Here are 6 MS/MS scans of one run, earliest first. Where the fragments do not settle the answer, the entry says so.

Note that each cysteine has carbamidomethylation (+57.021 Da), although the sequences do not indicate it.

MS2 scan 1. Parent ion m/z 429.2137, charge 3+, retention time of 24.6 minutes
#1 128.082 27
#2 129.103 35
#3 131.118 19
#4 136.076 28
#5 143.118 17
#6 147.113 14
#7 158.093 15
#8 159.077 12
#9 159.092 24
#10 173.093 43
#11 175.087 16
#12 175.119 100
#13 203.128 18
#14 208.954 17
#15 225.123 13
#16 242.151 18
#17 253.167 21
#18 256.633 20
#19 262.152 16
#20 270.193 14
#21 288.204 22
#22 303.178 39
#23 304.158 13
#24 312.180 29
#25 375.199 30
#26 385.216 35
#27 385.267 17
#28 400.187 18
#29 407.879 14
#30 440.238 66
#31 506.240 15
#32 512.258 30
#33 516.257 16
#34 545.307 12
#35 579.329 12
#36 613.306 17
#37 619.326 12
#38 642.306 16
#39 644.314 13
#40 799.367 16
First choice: IRDMQW(ox)HQR, probability 0.75; or something else, probability 0.25
Fragment annotation: 158.093 (y1-NH3), 159.092 (imm W), 175.119 (y1), 253.167 (b2-NH3), 270.193 (b2), 303.178 (y2), 385.216 (b3), 440.238 (y3), 516.257 (b4), 642.306 (y4), 644.314 (b5)

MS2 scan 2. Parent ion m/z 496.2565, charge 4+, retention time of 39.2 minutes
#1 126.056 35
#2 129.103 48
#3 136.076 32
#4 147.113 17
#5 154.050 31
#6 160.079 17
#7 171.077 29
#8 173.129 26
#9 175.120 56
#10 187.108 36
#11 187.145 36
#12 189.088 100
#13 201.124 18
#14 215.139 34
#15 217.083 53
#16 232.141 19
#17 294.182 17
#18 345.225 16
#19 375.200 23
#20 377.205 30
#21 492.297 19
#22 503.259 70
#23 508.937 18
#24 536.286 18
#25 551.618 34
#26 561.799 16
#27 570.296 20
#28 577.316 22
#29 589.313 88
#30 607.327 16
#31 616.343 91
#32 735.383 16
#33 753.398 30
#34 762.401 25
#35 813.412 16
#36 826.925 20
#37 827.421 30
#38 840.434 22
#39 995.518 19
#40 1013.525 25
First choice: SQ(deam)LEEGREVLSHLQAQ(deam)R, probability 0.95
Chemical formula: C82H136N26O31
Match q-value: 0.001
From protein: Filensin (BFSP1, Q12934)
Species: Homo sapiens
Fragment annotation: 173.129 (int(LS-CO)), 175.120 (y1), 189.088 (a2), 201.124 (int(LS)), 217.083 (b2), 375.200 (y3), 377.205 (y6²⁺), 503.259 (y4), 551.618 (y14³⁺), 589.313 (y15³⁺), 616.343 (y5), 753.398 (y6), 762.401 (y13²⁺), 826.925 (y14²⁺), 827.421 (y14²⁺+i), 840.434 (y7)

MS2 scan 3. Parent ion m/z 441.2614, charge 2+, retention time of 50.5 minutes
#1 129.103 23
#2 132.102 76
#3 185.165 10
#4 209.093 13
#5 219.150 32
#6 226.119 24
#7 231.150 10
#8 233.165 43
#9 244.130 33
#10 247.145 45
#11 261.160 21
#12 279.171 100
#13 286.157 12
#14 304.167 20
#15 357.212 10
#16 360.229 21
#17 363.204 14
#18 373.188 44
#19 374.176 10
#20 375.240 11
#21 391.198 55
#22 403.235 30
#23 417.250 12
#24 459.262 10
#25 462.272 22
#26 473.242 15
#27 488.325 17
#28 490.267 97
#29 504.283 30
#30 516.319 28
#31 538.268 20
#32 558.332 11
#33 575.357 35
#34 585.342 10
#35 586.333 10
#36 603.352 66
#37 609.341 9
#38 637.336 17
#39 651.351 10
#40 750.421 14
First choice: DKFVIFL, probability 0.98
Chemical formula: C45H68N8O10
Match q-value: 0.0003
From protein: Alpha-crystallin A chain (CRYAA, P02489)
Species: Homo sapiens
Fragment annotation: 132.102 (y1), 219.150 (int(FV-CO)), 226.119 (b2-H2O), 244.130 (b2), 247.145 (int(FV)), 261.160 (y2-H2O), 279.171 (y2), 360.229 (int(FVI)), 363.204 (a3), 373.188 (b3-H2O), 374.176 (b3-NH3), 375.240 (int(KFV)), 391.198 (b3), 462.272 (a4), 473.242 (b4-NH3), 488.325 (int(KFVI)), 490.267 (b4), 575.357 (a5), 585.342 (b5-H2O), 603.352 (b5), 750.421 (b6)

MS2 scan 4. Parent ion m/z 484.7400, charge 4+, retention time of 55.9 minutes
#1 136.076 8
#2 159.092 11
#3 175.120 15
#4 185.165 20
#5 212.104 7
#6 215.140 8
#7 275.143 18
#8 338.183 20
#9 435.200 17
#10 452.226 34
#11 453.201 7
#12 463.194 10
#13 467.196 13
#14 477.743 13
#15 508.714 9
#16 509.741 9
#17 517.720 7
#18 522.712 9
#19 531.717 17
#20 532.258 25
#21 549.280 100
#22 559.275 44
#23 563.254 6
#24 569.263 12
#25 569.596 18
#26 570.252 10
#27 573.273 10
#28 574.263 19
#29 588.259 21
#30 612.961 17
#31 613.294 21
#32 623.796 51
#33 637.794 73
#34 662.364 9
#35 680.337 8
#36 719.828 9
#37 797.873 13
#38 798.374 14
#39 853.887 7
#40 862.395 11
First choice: VLEGVWIFYELPNYR + a calcium ion in place of two protons (+37.947 Da) (site open), probability 0.90
From protein: Gamma-crystallin S (CRYGS, P22914)
Species: Homo sapiens
Fragment annotation: 136.076 (imm Y), 159.092 (imm W), 175.120 (y1), 185.165 (a2), 212.104 (int(PN)), 275.143 (y4²⁺), 338.183 (y2), 435.200 (y3-NH3), 452.226 (y3), 532.258 (y4-NH3), 549.280 (y4), 570.252 (y8²⁺), 662.364 (y5), 719.828 (y10²⁺), 797.873 (y12²⁺), 798.374 (y12²⁺+i), 853.887 (y13-NH3²⁺), 862.395 (y13²⁺)

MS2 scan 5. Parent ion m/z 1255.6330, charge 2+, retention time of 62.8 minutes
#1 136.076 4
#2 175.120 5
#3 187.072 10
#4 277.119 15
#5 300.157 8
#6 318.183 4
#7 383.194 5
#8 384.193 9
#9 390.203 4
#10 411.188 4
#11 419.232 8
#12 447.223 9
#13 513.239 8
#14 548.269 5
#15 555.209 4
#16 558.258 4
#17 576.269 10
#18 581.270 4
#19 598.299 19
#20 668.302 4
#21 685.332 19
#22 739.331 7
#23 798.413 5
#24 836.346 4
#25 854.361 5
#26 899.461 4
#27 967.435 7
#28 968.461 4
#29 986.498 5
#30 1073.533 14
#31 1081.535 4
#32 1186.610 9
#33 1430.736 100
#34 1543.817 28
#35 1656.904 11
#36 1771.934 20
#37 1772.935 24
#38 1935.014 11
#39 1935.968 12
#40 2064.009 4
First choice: EGLFEYDLLPFLSSTISPYYR, probability 0.99
Chemical formula: C120H172N24O35
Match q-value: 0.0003
From protein: Alpha-crystallin A chain (CRYAA, P02489)
Species: Homo sapiens
Fragment annotation: 136.076 (imm Y), 175.120 (y1), 187.072 (b2), 277.119 (int(FE)), 300.157 (b3), 318.183 (int(GLF)), 390.203 (int(LFE)), 419.232 (a4), 447.223 (b4), 548.269 (a5), 555.209 (int(FEYD)), 558.258 (b5-H2O), 576.269 (b5), 581.270 (y4-NH3), 598.299 (y4), 668.302 (y5-NH3), 685.332 (y5), 739.331 (b6), 798.413 (y6), 836.346 (b7-H2O), 854.361 (b7), 899.461 (y7), 967.435 (b8), 986.498 (y8), 1073.533 (y9), 1186.610 (y10), 1430.736 (y12), 1543.817 (y13), 1656.904 (y14), 1771.934 (y15), 1772.935 (y15+i), 1935.014 (y16)

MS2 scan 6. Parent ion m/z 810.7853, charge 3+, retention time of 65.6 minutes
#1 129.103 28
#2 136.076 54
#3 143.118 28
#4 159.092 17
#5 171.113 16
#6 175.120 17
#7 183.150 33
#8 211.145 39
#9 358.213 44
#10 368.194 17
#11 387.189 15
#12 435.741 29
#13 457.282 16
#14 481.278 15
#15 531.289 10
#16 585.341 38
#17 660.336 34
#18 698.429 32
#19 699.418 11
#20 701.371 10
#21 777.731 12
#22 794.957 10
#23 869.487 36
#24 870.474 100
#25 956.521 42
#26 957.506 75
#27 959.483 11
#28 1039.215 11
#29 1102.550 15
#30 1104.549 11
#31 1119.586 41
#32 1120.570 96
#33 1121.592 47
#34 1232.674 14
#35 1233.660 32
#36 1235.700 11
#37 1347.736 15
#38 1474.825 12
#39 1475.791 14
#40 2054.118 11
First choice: GLNTIPLFVQ(deam)LLYSPIENIQ(deam)R, probability 0.40; or GLNTIPLFVQ(deam)LLYSPIEN(deam)IQR, probability 0.40; or something else, probability 0.20
Same sequence; the site is what is uncertain.
Fragment annotation (top candidate): 136.076 (imm Y), 143.118 (a2), 171.113 (b2), 175.120 (y1), 183.150 (int(IP-CO)), 211.145 (int(IP)), 358.213 (int(PLF)), 368.194 (b4-H2O), 435.741 (y7²⁺), 457.282 (int(PLFV)), 481.278 (b5-H2O), 531.289 (y4), 660.336 (y5), 870.474 (y7), 957.506 (y8), 1102.550 (y9-H2O), 1120.570 (y9), 1233.660 (y10), 1475.791 (y12)

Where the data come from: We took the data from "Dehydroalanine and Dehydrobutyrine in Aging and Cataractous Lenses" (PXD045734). The sample was taken from Homo sapiens. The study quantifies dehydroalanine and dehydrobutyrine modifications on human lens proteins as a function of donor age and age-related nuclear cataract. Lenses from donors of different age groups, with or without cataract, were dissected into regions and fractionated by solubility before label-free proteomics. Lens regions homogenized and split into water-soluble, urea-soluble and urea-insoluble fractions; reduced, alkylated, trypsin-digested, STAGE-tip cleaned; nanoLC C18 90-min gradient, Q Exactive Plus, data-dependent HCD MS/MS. Recorded for this sample: material: lens fiber cells; extract: urea-insoluble fraction; lens region: inner nucleus. The protein sample was treated with trypsin for digestion. Fragment ions were generated by HCD.